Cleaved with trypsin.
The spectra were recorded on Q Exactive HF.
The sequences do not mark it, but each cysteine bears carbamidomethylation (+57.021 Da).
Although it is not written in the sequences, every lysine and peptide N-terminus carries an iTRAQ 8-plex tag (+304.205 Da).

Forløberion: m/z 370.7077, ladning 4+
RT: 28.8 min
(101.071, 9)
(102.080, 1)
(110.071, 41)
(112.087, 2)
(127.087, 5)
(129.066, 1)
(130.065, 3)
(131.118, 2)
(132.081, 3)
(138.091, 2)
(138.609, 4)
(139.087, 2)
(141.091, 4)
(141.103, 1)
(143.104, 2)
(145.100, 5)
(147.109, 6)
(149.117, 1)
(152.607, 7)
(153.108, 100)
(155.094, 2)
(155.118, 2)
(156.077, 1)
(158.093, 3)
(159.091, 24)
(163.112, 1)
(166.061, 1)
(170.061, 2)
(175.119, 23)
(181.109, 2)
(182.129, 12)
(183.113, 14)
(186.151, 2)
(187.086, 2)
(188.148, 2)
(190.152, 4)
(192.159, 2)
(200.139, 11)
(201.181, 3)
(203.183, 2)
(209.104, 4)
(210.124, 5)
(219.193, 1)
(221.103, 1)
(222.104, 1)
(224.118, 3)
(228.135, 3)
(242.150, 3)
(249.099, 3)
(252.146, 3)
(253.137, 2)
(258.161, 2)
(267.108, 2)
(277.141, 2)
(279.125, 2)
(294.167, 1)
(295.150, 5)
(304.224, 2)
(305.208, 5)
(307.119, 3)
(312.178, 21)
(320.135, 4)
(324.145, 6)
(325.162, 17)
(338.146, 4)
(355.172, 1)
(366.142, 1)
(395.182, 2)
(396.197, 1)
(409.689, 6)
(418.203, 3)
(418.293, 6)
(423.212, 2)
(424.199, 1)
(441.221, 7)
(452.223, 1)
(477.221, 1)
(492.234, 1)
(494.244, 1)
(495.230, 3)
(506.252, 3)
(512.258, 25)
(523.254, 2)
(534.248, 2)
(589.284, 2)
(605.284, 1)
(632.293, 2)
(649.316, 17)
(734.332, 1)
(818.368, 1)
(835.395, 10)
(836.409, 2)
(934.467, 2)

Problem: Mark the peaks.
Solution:
ion	m/z
y1	175.119
y2	312.178
y3	441.221
y4	512.258
y5	649.316
y5++	325.162
y6	835.395
y6++	418.203
y7	934.467
b1	418.293
y1-NH3	158.093
y2-H2O	294.167
y2-NH3	295.150
y3-H2O	423.212
y3-NH3	424.199
y4-H2O	494.244
y4-NH3	495.230
y5-NH3	632.293
y6-NH3	818.368
y6-NH3++	409.689
y8-NH3++	523.254
HA-CO internal	181.109
QV-CO internal	200.139
HA internal	209.104
QV internal	228.135
EH-H2O internal	249.099
EH internal	267.108
HAE-H2O internal	320.135
WH internal	324.145
HAE internal	338.146
WHA internal	395.182
imm Q	101.071
imm H	110.071
imm R-NH3	112.087
imm W	159.091

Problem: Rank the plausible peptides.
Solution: IQVWHAEHR
Probability correct: 99%
Next best: nothing close

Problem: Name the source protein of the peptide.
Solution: FERM domain-containing protein (A0A8C2NYH4), residues 179 to 187 (shared; other genes: 2).

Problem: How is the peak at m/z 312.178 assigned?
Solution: The signal at m/z 312.178 is annotated y2: the last 2 residues (HR), charge 1+.

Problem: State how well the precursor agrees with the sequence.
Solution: -2.2 ppm, based on a calculated m/z of 370.7085.